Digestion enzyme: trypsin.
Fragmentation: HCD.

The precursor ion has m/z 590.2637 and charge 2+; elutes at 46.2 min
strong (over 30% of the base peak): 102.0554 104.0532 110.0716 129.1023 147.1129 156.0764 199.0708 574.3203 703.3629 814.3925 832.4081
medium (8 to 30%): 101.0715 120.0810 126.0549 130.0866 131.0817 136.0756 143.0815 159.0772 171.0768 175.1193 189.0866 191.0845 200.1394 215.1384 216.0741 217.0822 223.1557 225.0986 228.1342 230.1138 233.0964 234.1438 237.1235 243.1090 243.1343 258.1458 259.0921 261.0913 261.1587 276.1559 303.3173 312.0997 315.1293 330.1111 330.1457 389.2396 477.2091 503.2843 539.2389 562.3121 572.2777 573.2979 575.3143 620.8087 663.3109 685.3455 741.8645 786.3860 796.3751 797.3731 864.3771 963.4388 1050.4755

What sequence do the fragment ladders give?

The neutral mass of the precursor (m/z 590.2637, 2+) is 1178.513 Da.

We read the y series from the C-terminus, starting from water plus a proton (19.018):
y1 147.1129: +128.0951 = K
y2 276.1559: +129.0430 = E
y3 389.2396: +113.0837 = L/I
y4 503.2843: +114.0447 = N
y5 574.3203: +71.0360 = A
y6 703.3629: +129.0426 = E
y7 832.4081: +129.0452 = E
y8 963.4388: +131.0307 = M
y9 1050.4755: +87.0367 = S
Gap between the last y ion and the whole peptide (MH+): 129.04 = E

Calculated mass 1178.513 Da; matched peptide ESMEEANLEK. The steps do not tell L from I, so the letters chosen there are not shown by the ladders.

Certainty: 0.99
Labelled peaks: 102.0554 (a1) | 104.0532 (M immonium) | 129.1023 (y1-H2O) | 130.0866 (y1-NH3) | 147.1129 (y1) | 189.0866 (a2) | 199.0708 (b2-H2O) | 200.1394 (int NL-CO) | 215.1384 (int LE-CO) | 217.0822 (b2) | 228.1342 (int NL) | 233.0964 (int ME-CO) | 243.1343 (int LE) | 258.1458 (y2-H2O) | 259.0921 (int EE) | 261.0913 (int ME) | 276.1559 (y2) | 315.1293 (int EAN) | 330.1111 (b3-H2O) | 389.2396 (y3) | 503.2843 (y4) | 574.3203 (y5) | 685.3455 (y6-H2O) | 703.3629 (y6) | 814.3925 (y7-H2O) | 832.4081 (y7) | 963.4388 (y8) | 1050.4755 (y9)